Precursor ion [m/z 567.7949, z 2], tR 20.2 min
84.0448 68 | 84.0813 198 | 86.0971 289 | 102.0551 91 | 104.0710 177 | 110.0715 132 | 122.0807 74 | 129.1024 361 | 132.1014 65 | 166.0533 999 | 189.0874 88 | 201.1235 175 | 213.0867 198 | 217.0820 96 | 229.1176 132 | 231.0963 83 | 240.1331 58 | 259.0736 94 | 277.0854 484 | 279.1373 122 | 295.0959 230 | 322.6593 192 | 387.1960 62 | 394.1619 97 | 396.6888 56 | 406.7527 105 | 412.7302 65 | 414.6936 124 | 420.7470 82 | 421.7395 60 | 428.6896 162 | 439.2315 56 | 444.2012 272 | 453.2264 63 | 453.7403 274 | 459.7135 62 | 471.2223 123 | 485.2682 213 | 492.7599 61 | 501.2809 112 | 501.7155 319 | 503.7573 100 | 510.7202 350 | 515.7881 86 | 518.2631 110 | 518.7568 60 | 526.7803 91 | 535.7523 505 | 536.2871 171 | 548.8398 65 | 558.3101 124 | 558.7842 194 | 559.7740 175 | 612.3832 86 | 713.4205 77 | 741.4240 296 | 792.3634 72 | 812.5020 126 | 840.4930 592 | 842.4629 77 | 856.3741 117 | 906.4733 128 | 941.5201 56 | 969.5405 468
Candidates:
1. VEKREVVEM[Oxidation] [confident]
Modified residues: oxidation on M9; Chemical formula: C47H83N13O17S; Bond coverage: 5 of 8; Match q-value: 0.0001; Protein: Dedicator of cytokinesis protein 4 (DOCK4, Q8N1I0); Location: 1458-1466; Organism: Homo sapiens; Measured neutral mass: 1133.575 Da
Fragment assignments: 84.0448 -> imm E-H2O | 84.0813 -> imm K-NH3 | 102.0551 -> imm E | 166.0533 -> y1 | 201.1235 -> a2 | 229.1176 -> b2 | 231.0963 -> y2-CH4SO | 277.0854 -> y2-H2O | 295.0959 -> y2 | 394.1619 -> y3 | 420.7470 -> b7²⁺ | 421.7395 -> y7-CH4SO²⁺ | 453.7403 -> y7²⁺ | 485.2682 -> b8²⁺ | 518.2631 -> y8²⁺ | 558.7842 -> prec-H2O²⁺ | 741.4240 -> b6 | 812.5020 -> a7 | 840.4930 -> b7 | 906.4733 -> y7 | 969.5405 -> b8

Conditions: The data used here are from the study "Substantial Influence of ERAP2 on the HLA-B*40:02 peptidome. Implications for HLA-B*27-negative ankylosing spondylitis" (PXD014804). Sample organism: Homo sapiens. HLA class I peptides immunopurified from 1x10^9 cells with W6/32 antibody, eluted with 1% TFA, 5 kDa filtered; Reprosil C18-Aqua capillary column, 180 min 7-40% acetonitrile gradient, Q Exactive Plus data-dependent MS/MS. Protease: none. Ions fragmented via HCD.